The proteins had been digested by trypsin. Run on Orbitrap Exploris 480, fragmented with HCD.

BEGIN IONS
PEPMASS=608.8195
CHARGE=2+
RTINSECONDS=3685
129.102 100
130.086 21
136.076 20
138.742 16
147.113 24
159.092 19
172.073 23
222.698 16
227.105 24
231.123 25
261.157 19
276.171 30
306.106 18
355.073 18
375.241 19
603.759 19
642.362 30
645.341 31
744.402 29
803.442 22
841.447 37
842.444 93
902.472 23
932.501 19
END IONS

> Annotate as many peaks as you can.
129.102 y1-H2O; 130.086 y1-NH3; 147.113 y1; 159.092 immonium W; 172.073 b2; 261.157 y2; 803.442 y6; 932.501 y7

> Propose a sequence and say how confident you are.
  GNLEWLDKNK: 0.99

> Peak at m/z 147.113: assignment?
The identity of the m/z 147.113 peak is y1: the last residue (K), charge 1+.